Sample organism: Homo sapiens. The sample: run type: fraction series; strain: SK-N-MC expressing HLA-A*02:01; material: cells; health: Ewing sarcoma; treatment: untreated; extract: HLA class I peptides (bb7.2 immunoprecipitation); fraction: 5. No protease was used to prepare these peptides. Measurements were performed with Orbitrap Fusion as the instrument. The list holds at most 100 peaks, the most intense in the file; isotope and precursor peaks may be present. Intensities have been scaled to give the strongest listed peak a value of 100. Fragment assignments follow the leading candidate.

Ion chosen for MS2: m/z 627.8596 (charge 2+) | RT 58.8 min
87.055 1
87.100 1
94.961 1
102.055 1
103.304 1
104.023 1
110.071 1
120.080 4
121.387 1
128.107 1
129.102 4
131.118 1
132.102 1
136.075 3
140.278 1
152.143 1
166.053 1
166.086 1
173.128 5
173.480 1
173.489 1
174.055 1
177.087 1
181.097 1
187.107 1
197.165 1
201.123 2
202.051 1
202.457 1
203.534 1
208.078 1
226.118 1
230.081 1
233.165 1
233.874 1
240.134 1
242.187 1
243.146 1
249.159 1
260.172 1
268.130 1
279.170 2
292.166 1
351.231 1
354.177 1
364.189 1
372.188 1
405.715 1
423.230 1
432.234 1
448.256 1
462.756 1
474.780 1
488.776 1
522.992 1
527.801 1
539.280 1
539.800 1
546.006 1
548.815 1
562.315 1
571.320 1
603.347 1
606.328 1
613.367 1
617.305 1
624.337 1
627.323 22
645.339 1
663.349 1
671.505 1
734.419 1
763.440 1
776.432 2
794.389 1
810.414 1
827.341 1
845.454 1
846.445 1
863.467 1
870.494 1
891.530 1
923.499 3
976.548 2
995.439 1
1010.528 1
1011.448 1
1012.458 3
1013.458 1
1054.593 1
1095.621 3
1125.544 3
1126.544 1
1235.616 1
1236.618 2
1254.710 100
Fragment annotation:
  1254.710 p
  173.128 a2
  120.080 F immonium
  136.075 Y immonium
  279.170 y2
  976.548 b8
  201.123 b2
  891.530 y7
  863.467 b7
  1054.593 y8
  527.801 y8++
  845.454 b7-H2O
  606.328 b5
  763.440 y6
  734.419 b6
  432.234 b7++
  132.102 y1
  488.776 b8++
  846.445 b7-NH3
  562.315 b9++
  364.189 b3
  423.230 b7-H2O++
  87.055 N immonium
  102.055 E immonium
Best candidate: SLYKNKEIFL [probable]
Formula: C60H95N13O16
Error: +2.1 ppm
Bonds covered: 8 of 9
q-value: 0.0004
Protein: Endoplasmin (HSP90B1, P14625)
Organism: Homo sapiens
Order not fixed by the main ion series: S1-L2